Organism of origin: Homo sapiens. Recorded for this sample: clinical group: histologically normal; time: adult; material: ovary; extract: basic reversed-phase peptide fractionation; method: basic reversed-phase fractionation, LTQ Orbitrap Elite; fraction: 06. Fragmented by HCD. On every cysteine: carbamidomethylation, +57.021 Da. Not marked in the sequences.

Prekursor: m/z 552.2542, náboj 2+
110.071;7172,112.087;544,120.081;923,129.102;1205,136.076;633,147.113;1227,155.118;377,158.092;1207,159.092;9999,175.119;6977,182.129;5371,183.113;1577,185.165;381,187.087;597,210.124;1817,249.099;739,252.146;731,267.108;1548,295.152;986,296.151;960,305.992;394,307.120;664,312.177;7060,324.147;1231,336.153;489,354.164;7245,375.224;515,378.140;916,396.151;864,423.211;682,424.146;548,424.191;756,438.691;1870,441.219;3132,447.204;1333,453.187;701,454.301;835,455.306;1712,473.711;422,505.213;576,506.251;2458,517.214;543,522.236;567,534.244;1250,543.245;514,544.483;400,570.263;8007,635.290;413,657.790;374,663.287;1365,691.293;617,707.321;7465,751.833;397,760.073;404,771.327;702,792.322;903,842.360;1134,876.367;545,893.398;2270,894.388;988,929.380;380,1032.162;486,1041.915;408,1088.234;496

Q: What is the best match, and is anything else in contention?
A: (pyro)-QVWHEEHR
Probability: 99%

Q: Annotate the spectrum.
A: 110.07 immonium H, 112.09 immonium R-NH3, 158.09 y1-NH3, 159.09 immonium W, 175.12 y1, 183.11 a2, 249.10 int. HE-H2O, 267.11 int. HE, 295.15 y2-NH3, 296.15 int. WH-CO, 312.18 y2, 324.15 int. WH, 354.16 y5++, 378.14 int. HEE-H2O, 396.15 int. HEE, 423.21 y3-H2O, 424.19 y3-NH3, 438.69 y6-NH3++, 441.22 y3, 447.20 y6++, 453.19 int. WHE, 506.25 a4, 517.21 b4-NH3, 534.24 b4, 543.25 prec-H2O++, 570.26 y4, 635.29 a5, 663.29 b5, 707.32 y5, 792.32 b6, 876.37 y6-NH3, 893.40 y6, 929.38 b7

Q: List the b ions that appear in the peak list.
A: b4, b5, b6 and b7.

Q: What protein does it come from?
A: Moesin (MSN, P26038), residues 173 to 180.